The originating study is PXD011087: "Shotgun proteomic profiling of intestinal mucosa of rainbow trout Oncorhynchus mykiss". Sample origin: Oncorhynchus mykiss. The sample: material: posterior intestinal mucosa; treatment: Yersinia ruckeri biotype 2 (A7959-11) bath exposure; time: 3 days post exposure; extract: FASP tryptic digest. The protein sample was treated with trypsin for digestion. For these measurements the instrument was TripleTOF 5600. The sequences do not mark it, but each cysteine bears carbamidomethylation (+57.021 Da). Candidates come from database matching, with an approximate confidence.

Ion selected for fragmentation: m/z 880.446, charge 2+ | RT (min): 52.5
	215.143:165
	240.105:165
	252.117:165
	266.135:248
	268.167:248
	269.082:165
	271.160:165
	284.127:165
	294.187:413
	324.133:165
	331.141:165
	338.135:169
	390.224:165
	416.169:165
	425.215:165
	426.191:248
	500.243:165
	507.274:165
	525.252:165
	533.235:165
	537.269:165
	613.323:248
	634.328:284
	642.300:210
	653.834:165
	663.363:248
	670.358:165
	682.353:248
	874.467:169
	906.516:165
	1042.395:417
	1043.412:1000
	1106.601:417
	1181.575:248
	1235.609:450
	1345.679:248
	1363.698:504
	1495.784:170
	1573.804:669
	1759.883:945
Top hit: ADPLGAEAEKDGVNVFK
Conf.: high, 90%
Alternatives: none
Modified residues: none | Chemical formula: C77H122N20O27 | Calculated mass: 1758.8788 Da | Intensity explained: 34% | Bonds covered: 8 of 16 | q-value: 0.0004
Fragment assignments:
- internal-PLG, 268.167
- b3, 284.127
- y2, 294.187
- y12²⁺, 653.834
- y13²⁺, 682.353
- y8, 906.516
- y10, 1106.601
- y11, 1235.609
- y13-H2O, 1345.679
- y13, 1363.698
- y15, 1573.804